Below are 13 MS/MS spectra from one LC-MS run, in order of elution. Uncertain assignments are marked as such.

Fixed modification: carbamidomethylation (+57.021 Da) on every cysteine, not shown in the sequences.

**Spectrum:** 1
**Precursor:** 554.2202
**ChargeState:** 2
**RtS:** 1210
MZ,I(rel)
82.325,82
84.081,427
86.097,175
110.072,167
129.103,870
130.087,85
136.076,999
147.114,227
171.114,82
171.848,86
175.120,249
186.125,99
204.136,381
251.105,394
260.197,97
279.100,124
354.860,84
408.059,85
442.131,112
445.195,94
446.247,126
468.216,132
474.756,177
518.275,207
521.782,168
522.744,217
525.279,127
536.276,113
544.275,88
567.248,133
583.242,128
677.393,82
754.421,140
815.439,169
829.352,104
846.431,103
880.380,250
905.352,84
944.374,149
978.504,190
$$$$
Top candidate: YDM[+15.9949]VDGTM[+31.9898]K
Confidence: 85%
Alternative assignments: none of these (15%)
Calculated monoisotopic mass: 1106.4260 Da
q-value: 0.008
Explained peaks: 136.08 is immonium Y | 129.10 is y1-18 | 84.08 is immonium K-17 | 251.11 is a2 | 880.38 is y8-64 | 147.11 is y1 | 944.37 is y8 | 468.22 is y4 | 583.24 is y5 | 279.10 is b2 | 829.35 is y7 | 130.09 is y1-17

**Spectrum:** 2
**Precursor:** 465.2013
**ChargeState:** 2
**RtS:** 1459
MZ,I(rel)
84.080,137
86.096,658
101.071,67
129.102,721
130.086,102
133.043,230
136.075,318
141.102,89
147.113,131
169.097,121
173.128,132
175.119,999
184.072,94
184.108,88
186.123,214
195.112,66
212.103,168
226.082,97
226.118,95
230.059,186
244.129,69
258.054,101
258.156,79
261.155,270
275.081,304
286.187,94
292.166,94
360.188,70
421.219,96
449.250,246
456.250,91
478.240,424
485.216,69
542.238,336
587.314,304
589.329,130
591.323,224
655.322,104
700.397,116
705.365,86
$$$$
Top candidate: CNIGFM[+31.9898]R
Confidence: 90%
Alternative assignments: none found
Calculated monoisotopic mass: 928.3895 Da
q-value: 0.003
Explained peaks: 175.12 is y1 | 86.10 is immonium L/I | 542.24 is y4 | 275.08 is b2 | 133.04 is a1 | 655.32 is y5 | 258.05 is b2-17 | 485.22 is y3

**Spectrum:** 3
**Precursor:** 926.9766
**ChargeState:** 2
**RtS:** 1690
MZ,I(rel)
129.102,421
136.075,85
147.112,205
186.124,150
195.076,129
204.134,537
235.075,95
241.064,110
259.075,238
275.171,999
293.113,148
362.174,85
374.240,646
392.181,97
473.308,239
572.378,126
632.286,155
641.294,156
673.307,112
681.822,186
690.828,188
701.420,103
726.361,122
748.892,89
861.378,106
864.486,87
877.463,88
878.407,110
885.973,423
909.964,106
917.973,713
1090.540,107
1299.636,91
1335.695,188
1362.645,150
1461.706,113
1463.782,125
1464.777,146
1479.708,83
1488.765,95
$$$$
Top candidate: [+42.0106]-M[+15.9949]SIKDNNKYEVVVAGK
Confidence: 75%
Alternative assignments: none of these (25%)
Explained peaks: 275.17 is y3 | 917.97 is precursor-18(2+) | 374.24 is y4 | 204.13 is y2 | 129.10 is y1-18 | 473.31 is y5 | 259.08 is b2-18 | 147.11 is y1 | 1335.70 is y12 | 690.83 is b11(2+) | 681.82 is b11-18(2+) | 641.29 is b10(2+) | 632.29 is b10-18(2+) | 1362.65 is b11-18 | 186.12 is y2-18 | 293.11 is internal YE | 1464.78 is y13 M+1 | 572.38 is y6 | 1463.78 is y13 | 1461.71 is b12-18 | 861.38 is b7 | 701.42 is y7 | 392.18 is internal YEV | 864.49 is y8 | 362.17 is a3 | 136.08 is immonium Y | 1479.71 is b12

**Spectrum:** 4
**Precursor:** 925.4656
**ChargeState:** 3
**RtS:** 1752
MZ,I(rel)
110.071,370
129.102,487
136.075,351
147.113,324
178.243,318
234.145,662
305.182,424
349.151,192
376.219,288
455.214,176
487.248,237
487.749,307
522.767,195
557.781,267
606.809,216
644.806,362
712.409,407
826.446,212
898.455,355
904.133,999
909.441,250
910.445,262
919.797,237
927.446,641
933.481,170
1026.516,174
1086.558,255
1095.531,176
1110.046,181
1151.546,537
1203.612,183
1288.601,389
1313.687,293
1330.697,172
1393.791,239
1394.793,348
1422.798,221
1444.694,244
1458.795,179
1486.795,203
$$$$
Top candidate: QRGGSIINM[+15.9949]ASVVGVHGNAGQANYAASK picked at isotope +1
Confidence: 90%
Alternative assignments: none found
Calculated monoisotopic mass: 2772.3726 Da
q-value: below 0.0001
Explained peaks: 234.15 is y2 | 1151.55 is y12 | 129.10 is y1-18 | 305.18 is y3 | 712.41 is b7 | 1288.60 is y13 | 110.07 is immonium H | 644.81 is y13(2+) | 136.08 is immonium Y | 147.11 is y1 | 487.75 is b9(2+) M+1 | 376.22 is y4 | 910.45 is y9 M+1 | 909.44 is y9 | 1444.69 is y15 | 487.25 is b9(2+) | 606.81 is b12-18(2+) | 826.45 is b8 | 522.77 is b10(2+) | 349.15 is internal ANY | 1026.52 is b10-18

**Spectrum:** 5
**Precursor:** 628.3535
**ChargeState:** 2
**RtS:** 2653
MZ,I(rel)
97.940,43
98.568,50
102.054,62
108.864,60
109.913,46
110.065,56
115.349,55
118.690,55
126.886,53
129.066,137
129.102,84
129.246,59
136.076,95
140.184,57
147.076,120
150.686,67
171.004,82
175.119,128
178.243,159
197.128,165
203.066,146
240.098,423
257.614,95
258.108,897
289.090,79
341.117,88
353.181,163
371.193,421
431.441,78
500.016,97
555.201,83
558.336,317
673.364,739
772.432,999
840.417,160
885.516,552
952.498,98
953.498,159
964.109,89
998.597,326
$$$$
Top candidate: none found

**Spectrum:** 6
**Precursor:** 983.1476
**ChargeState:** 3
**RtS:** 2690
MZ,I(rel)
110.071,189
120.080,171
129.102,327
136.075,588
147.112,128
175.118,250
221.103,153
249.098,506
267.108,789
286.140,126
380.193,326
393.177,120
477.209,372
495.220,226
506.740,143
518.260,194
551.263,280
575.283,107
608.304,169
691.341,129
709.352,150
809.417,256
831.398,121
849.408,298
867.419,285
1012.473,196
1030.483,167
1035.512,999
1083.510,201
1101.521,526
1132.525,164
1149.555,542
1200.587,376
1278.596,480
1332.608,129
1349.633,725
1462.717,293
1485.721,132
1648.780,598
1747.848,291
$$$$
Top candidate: EHIDLTGTYAVVGEIAENPETM[+31.9898]KIER
Confidence: 75%
Alternative assignments: none of these (25%)
Explained peaks: 1035.51 is y8 | 267.11 is b2 | 1349.63 is y11 | 1648.78 is y14 | 136.08 is immonium Y | 1149.56 is y9 | 1101.52 is b10 | 249.10 is b2-18 | 1278.60 is y10 | 1200.59 is b11 | 477.21 is b4-18 | 380.19 is b3 | 849.41 is b8-18 | 1462.72 is y12 | 1747.85 is y15 | 867.42 is b8 | 551.26 is b10(2+) | 809.42 is y6 | 175.12 is y1 | 495.22 is b4 | 1083.51 is b10-18 | 1012.47 is b9-18 | 518.26 is y8(2+) | 110.07 is immonium H | 608.30 is b5 | 1030.48 is b9 | 1132.53 is y9-17 | 709.35 is b6 | 506.74 is b9-18(2+) | 1485.72 is b14 | 1332.61 is y11-17 | 691.34 is b6-18 | 286.14 is internal VGE | 393.18 is internal TM[+31.9898]K | 575.28 is y9(2+)

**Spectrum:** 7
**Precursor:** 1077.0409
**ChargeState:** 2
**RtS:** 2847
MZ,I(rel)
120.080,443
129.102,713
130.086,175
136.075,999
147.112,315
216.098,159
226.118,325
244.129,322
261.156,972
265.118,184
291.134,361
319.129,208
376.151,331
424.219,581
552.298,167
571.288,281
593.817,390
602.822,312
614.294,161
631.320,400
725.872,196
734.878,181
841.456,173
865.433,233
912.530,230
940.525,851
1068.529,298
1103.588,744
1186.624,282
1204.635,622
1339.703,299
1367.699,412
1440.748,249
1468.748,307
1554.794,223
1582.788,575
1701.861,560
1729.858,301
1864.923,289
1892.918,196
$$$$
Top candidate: [+26.0157]-EYGVRPLVYTYTNFYNK
Confidence: 60%
Alternative assignments: none of these (40%)
Explained peaks: 136.08 is immonium Y | 261.16 is y2 | 940.53 is b8 | 1103.59 is b9 | 129.10 is y1-18 | 1204.64 is b10 | 424.22 is y3 | 1582.79 is b13 | 1701.86 is a14 | 120.08 is immonium F | 1367.70 is b11 | 631.32 is b5 | 593.82 is b10-18(2+) | 291.13 is a2 | 376.15 is b3 | 244.13 is y2-17 | 147.11 is y1 | 602.82 is b10(2+) | 1468.75 is b12 | 1729.86 is b14 | 1339.70 is a11 | 1068.53 is precursor-17(2+) | 1864.92 is a15 | 1186.62 is b10-18 | 571.29 is y4 | 1440.75 is a12 | 865.43 is b14(2+) | 912.53 is a8 | 1554.79 is a13 | 319.13 is b2 | 725.87 is b12-18(2+) | 1892.92 is b15 | 265.12 is internal YT | 734.88 is b12(2+) | 130.09 is y1-17 | 841.46 is b7 | 552.30 is b9(2+) | 614.29 is b5-17 | 216.10 is internal TN

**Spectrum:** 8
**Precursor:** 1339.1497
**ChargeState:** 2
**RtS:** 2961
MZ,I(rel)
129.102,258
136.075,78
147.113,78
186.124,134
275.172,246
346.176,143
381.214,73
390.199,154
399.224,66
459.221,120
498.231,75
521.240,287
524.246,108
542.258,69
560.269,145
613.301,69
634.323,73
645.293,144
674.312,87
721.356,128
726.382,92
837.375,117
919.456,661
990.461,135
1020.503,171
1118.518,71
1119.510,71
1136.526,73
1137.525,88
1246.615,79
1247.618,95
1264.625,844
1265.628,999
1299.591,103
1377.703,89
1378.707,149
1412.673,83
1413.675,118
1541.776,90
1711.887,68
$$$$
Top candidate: ASDGKTNYEGLYIPFTPTSIMDGAK picked at isotope +1
Confidence: 99%
Alternative assignments: none found
Calculated monoisotopic mass: 2675.2789 Da
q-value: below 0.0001
Explained peaks: 1265.63 is y12 M+1 | 1264.63 is y12 | 919.46 is y9 | 521.24 is y5 | 129.10 is y1-18 | 275.17 is y3 | 1020.50 is y10 | 390.20 is y4 | 1378.71 is y13 M+1 | 560.27 is b6 | 645.29 is internal PTSIMD | 346.18 is internal PFT | 186.12 is internal GK | 721.36 is y7 | 459.22 is b5 | 1413.68 is b13 M+1 | 837.38 is b8 | 1299.59 is b12 | 1247.62 is y12-18 M+1 | 1377.70 is y13 | 1137.53 is b11 M+1 | 674.31 is b7 | 1412.67 is b13 | 1246.62 is y12-18 | 147.11 is y1 | 136.08 is immonium Y | 1136.53 is b11 | 634.32 is y6 | 1118.52 is b11-18 | 542.26 is b6-18 | 399.22 is internal PTSI

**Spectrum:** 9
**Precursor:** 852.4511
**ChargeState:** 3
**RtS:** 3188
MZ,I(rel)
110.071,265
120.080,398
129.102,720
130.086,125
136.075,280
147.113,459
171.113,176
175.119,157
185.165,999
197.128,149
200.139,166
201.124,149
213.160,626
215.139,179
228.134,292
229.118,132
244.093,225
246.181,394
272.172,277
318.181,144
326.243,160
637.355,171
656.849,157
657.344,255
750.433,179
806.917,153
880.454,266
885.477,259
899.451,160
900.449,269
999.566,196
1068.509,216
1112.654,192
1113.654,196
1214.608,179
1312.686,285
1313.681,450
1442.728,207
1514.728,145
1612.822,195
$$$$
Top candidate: VILNENIFGIEPN[+0.9840]DHVLYLDVK
Confidence: 80%
Alternative assignments: none of these (20%)
Explained peaks: 185.17 is a2 | 129.10 is y1-18 | 213.16 is b2 | 147.11 is y1 | 1313.68 is y11 | 120.08 is immonium F | 246.18 is y2 | 228.13 is internal LN | 136.08 is immonium Y | 880.45 is y15(2+) | 110.07 is immonium H | 657.34 is y11(2+) | 244.09 is internal NE | 1442.73 is y12 | 1612.82 is y14 | 750.43 is y6 | 171.11 is internal GI | 637.36 is y5 | 200.14 is internal LN-28 | 326.24 is b3 | 806.92 is y14(2+) | 201.12 is internal LD-28 | 318.18 is internal IFG | 229.12 is internal LD | 130.09 is y1-17

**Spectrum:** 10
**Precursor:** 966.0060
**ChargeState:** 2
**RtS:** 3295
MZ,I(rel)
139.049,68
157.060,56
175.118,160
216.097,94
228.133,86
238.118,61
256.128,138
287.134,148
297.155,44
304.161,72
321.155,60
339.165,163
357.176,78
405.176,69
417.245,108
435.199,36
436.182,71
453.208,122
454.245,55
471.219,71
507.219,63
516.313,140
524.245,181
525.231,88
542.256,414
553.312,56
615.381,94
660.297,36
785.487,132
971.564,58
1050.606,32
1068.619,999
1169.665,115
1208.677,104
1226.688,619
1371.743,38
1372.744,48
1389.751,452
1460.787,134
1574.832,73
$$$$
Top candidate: [+42.0106]-GGVTNAYGTPWGLVVLER
Confidence: 75%
Alternative assignments: none of these (25%)
Explained peaks: 1068.62 is y9 | 1226.69 is y11 | 1389.75 is y12 | 542.26 is b6 | 524.25 is b6-18 | 339.17 is b4-18 | 175.12 is y1 | 287.13 is y2-17 | 516.31 is y4 | 256.13 is b3 | 1460.79 is y13 | 785.49 is y7 | 453.21 is b5-18 | 1169.67 is y10 | 417.25 is y3 | 1208.68 is y11-18 | 216.10 is internal TN | 615.38 is y5 | 525.23 is b6-17 | 228.13 is a3 | 357.18 is b4 | 1574.83 is y14 | 304.16 is y2 | 471.22 is b5 | 139.05 is b2-18 | 238.12 is b3-18 | 971.56 is y8 | 553.31 is internal PWGLV | 157.06 is b2 | 454.25 is internal PWGL | 1372.74 is y12-18 M+1 | 1371.74 is y12-18 | 1050.61 is y9-18

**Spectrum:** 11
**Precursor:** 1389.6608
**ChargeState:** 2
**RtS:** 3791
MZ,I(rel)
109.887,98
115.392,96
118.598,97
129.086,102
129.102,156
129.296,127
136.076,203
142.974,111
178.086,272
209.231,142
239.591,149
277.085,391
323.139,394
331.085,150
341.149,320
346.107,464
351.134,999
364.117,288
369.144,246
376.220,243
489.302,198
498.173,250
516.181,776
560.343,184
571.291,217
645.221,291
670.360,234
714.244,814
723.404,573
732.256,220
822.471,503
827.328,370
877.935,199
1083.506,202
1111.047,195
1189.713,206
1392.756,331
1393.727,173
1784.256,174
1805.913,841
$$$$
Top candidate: [+42.0106]-YYM[+15.9949]ESIQPDSNPTCLVVYALTQK
Confidence: 90%
Alternative assignments: none found
Calculated monoisotopic mass: 2777.2928 Da
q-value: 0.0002
Explained peaks: 351.13 is b2-18 | 1805.91 is y16 | 714.24 is b5-18 | 516.18 is b3 | 723.40 is y6 | 822.47 is y7 | 346.11 is internal M[+15.9949]ES-18 | 277.09 is internal M[+15.9949]E | 827.33 is b6-18 | 1392.76 is y12 | 341.15 is a2 | 645.22 is b4 | 364.12 is internal M[+15.9949]ES | 178.09 is a1 | 498.17 is b3-18 | 369.14 is b2 | 376.22 is y3 | 670.36 is internal PTCLVV | 732.26 is b5 | 571.29 is internal PTCLV | 136.08 is immonium Y | 489.30 is y4 | 560.34 is y5 | 129.10 is y1-18

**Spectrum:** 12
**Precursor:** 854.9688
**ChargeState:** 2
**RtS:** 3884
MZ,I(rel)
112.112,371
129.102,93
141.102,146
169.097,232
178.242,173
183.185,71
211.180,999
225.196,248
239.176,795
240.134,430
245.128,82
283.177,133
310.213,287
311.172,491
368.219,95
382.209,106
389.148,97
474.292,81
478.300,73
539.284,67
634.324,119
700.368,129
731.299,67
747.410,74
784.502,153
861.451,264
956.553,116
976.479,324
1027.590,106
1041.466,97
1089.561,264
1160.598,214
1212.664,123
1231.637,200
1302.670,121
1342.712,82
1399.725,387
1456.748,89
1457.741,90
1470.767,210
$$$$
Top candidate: [+26.0157]-VIAPAAAIDNLCDLVK
Confidence: 75%
Alternative assignments: none of these (25%)
Explained peaks: 211.18 is a2 | 239.18 is b2 | 311.17 is internal APAA | 240.13 is internal APA | 1399.73 is y13 | 976.48 is y8 | 310.21 is b3 | 1089.56 is y9 | 861.45 is y7 | 169.10 is internal AP | 1160.60 is y10 | 1470.77 is y14 | 1231.64 is y11 | 141.10 is internal AP-28 | 700.37 is y13(2+) | 1302.67 is y12 | 634.32 is y5 | 389.15 is internal LCD | 129.10 is y1-18 | 474.29 is y4 | 747.41 is y6 | 478.30 is b5 | 539.28 is internal PAAAID

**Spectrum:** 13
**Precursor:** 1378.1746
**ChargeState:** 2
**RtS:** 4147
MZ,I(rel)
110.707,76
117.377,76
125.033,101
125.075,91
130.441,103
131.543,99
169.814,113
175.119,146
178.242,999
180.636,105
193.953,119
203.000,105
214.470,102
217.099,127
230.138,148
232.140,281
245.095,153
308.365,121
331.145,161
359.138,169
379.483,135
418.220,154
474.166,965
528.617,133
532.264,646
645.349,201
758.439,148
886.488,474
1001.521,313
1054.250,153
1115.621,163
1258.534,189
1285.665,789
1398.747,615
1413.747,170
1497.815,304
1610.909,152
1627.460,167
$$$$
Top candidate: [+42.0106]-MANDLNDGGTNLVLGNLDQLINWGR
Confidence: 85%
Alternative assignments: none of these (15%)
Calculated monoisotopic mass: 2754.3395 Da
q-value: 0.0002
Explained peaks: 474.17 is b4 | 1285.67 is y11 | 532.26 is y4 | 1398.75 is y12 | 886.49 is y7 | 1001.52 is y8 | 1497.82 is y13 | 232.14 is y2 | 645.35 is y5 | 1258.53 is b12 | 359.14 is b3 | 331.15 is a3 | 418.22 is y3 | 245.10 is b2 | 1610.91 is y14 | 175.12 is y1 | 217.10 is a2

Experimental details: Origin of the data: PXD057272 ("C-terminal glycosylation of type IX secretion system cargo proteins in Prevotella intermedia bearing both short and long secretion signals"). The sample comes from Prevotella intermedia ATCC 25611 = DSM 20706. Sample details: strain: ATCC 25611; medium: brain-heart infusion and tryptic soy broth with hemin, vitamin K and cysteine; time: 24 h growth. Enzyme: trypsin. MS used: Orbitrap Fusion Lumos.